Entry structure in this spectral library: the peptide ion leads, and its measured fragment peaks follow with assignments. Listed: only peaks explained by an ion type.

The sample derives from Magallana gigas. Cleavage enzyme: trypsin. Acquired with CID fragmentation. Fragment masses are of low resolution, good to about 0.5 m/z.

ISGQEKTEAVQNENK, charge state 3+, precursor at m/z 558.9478
437.30 5 b8++
472.79 17 b9++
504.34 16 y4
505.47 7 y4 isotope
513.50 10 b10-H2O++
515.24 9 b5
586.49 9 b11++
632.34 26 y5
633.35 7 y5 isotope
645.53 8 y11++
708.12 9 b13++
731.37 11 y6
738.04 100 y13++
765.19 12 b14++
781.56 79 y14++
802.43 8 y7
944.47 9 b9
Confidence in the match: 99%

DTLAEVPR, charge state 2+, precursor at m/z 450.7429
189.03 8 a2
217.12 20 b2
272.26 25 y2
312.26 45 b3-H2O
330.25 20 b3
342.81 30 y6++
371.31 40 y3
383.35 7 b4-H2O
401.26 39 b4
441.91 91 p-H2O++
500.31 73 y4
501.41 12 y4 isotope
512.22 10 b5-H2O
530.28 30 b5
571.34 100 y5
572.39 9 y5 isotope
611.30 8 b6-H2O
629.37 23 b6
684.47 47 y6
Confidence in the match: 99%

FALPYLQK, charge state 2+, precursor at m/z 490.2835
191.08 10 a2
219.14 29 b2
332.29 20 b3
381.41 19 y6++
551.47 4 y4
648.42 100 y5
649.40 23 y5 isotope
761.49 43 y6
762.50 13 y6 isotope
832.52 2 y7
833.51 3 b7
Confidence in the match: 99%

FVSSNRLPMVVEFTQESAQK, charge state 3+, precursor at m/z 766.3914
346.25 19 y3
433.36 37 y4
562.40 39 y5
563.36 11 y5 isotope
566.56 48 b10++
615.96 49 b11++
680.64 100 b12++
690.44 32 y6
747.72 20 y13++
754.16 36 b13++
791.48 49 y7
792.51 19 y7 isotope
868.61 50 b15++
921.52 11 y8-NH3
933.20 97 b16++
938.52 57 y8
939.53 20 y8 isotope
976.76 62 b17++
1003.11 11 b18-H2O++
1017.26 12 y18-H2O++
1026.26 66 y18++
1067.59 52 y9
1068.59 17 y9 isotope
1076.31 61 b19++
1131.68 18 b10
1132.63 10 b10 isotope
1166.61 15 y10
1167.73 9 y10 isotope
1230.77 14 b11
Confidence in the match: 99%